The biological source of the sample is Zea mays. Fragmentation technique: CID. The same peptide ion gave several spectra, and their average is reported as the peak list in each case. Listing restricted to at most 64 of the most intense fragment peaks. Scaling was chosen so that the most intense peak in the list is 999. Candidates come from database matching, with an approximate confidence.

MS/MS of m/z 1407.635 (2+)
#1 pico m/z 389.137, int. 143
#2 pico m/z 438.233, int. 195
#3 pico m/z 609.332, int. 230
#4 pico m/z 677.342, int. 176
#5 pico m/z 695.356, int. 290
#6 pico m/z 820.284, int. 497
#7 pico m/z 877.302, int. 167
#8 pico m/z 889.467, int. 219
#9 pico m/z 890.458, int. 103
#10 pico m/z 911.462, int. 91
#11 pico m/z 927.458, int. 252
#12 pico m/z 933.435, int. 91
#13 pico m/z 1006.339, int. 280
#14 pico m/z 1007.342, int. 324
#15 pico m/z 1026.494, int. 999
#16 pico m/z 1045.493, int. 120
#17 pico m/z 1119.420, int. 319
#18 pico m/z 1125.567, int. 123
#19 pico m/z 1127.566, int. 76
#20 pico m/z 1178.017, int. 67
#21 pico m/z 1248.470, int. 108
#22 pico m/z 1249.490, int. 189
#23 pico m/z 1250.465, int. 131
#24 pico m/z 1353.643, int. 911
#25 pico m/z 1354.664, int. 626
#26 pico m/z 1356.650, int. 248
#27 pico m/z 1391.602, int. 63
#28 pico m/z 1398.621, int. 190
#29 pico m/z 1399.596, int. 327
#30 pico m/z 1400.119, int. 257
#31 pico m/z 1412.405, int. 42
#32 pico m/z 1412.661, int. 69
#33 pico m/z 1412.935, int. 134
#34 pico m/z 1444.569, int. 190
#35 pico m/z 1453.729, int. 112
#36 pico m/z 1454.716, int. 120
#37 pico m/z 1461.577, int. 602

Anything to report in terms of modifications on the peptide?
Yes, report carbamidomethylation on C2 and carbamidomethylation on C6.

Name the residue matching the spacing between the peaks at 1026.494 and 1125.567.
That is a gap of 99.073, so it matches valine (V) (residue mass 99.068).

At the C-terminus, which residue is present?
Lysine [K].

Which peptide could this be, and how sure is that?
LC[Carbamidomethyl]DAAC[Carbamidomethyl]EGELENVPMVTTESGLQYK
Chance of being right: 0.99

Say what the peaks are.
438.23 → y3
695.36 → y6
1026.49 → y9
1125.57 → y10
1353.64 → y12
677.34 → y12^2
1178.02 → y21^2
389.14 → b3
820.28 → b7
877.30 → b8
1006.34 → b9
1119.42 → b10
1248.47 → b11
1461.58 → b13
1444.57 → b13-NH3
1398.62 → parent-H2O^2
1007.34 → b9+i
1354.66 → y12+i